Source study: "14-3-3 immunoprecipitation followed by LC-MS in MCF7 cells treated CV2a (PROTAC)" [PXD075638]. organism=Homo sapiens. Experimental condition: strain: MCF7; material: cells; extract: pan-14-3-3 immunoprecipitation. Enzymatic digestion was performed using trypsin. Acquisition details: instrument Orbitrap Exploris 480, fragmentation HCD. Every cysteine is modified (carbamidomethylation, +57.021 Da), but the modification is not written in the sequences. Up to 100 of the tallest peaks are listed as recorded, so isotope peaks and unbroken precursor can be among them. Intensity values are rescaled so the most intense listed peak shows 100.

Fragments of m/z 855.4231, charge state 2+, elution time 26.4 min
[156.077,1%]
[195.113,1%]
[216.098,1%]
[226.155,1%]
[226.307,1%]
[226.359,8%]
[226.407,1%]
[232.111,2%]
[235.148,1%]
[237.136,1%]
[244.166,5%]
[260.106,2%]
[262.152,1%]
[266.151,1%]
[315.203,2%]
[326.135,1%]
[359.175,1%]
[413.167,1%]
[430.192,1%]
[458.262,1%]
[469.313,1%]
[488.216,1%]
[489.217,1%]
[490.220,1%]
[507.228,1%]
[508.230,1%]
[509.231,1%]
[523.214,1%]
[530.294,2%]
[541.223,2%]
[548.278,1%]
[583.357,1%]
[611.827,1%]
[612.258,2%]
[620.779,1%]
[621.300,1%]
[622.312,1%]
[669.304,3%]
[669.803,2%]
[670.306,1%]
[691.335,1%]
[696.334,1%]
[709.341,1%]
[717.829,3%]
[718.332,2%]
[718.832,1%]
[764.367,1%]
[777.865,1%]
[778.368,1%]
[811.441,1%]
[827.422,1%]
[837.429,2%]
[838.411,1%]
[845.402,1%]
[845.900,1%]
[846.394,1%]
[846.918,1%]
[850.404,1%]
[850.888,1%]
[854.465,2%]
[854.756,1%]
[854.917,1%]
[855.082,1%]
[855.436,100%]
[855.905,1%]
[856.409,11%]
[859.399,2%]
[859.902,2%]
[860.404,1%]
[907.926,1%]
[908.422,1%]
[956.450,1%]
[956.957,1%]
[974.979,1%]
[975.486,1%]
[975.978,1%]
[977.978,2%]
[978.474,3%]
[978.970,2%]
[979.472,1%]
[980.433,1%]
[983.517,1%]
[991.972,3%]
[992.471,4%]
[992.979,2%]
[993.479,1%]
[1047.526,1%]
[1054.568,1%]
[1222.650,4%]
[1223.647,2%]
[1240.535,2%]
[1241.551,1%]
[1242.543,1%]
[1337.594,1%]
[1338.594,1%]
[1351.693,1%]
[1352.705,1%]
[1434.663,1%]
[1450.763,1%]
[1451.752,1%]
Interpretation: CVVEPAAGDLDNPPKK
Probability: 0.90
Also possible: none close
PTMs: only the fixed ones; Formula: C73H120N20O25S; Theoretical neutral mass: 1708.8454 Da; Bond coverage: 7 of 15; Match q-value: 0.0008; Source protein: Inositol 1,4,5-trisphosphate-gated calcium channel ITPR3 (ITPR3, Q14573); Organism: Homo sapiens; Residues the ladder does not order: C1-V2, P5-A6, G8-D11, P13-K16
Fragment annotation: 232.111 is a2 | 260.106 is b2 | 359.175 is b3 | 469.313 is y4 | 488.216 is b4 | 489.217 is b4 iso1 | 583.357 is y5 | 611.827 is y12^2+ | 709.341 is b7-18 | 846.918 is precursor-17^2+ | 855.436 is precursor^2+ | 983.517 is y9 | 1054.568 is y10 | 1222.650 is y12 | 1223.647 is y12 iso1 | 1351.693 is y13 | 1352.705 is y13 iso1 | 1450.763 is y14